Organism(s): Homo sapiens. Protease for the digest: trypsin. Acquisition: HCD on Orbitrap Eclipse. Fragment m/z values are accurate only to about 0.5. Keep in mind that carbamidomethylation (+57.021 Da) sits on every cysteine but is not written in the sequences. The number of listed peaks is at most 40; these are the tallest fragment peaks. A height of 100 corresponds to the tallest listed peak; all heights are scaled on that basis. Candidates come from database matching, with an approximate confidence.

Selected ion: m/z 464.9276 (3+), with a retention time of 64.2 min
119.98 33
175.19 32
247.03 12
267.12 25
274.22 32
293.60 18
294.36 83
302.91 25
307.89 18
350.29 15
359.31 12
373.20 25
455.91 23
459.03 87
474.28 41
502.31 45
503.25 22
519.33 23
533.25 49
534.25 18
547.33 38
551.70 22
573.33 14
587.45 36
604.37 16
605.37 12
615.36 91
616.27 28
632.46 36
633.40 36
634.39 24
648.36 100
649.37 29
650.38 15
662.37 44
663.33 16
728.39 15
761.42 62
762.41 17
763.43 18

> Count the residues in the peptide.
11 residues.

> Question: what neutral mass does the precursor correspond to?
Computed: 1391.761 Da. Method: (m/z − 1.00728) × 3.

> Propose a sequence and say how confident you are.
KFQEALEMLRK
Match confidence: 0.98

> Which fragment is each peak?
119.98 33 immonium F
175.19 32 unknown
247.03 12 unknown
267.12 25 b4++
274.22 32 y4++
293.60 18 b5-H2O++
294.36 83 unknown
302.91 25 b5++
307.89 18 unknown
350.29 15 b6-H2O++
359.31 12 b6++
373.20 25 unknown
455.91 23 unknown
459.03 87 p-H2O+++
474.28 41 unknown
502.31 45 unknown
503.25 22 unknown
519.33 23 unknown
533.25 49 b4
534.25 18 b4 isotope
547.33 38 y4
551.70 22 unknown
573.33 14 unknown
587.45 36 unknown
604.37 16 b5
605.37 12 unknown
615.36 91 unknown
616.27 28 unknown
632.46 36 unknown
633.40 36 unknown
634.39 24 unknown
648.36 100 unknown
649.37 29 unknown
650.38 15 unknown
662.37 44 unknown
663.33 16 unknown
728.39 15 unknown
761.42 62 unknown
762.41 17 unknown
763.43 18 unknown

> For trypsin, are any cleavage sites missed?
The sequence shows 2: after K1 and R10.

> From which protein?
Sodium channel protein type 10 subunit alpha (SCN10A, Q9Y5Y9), residues 417 to 427.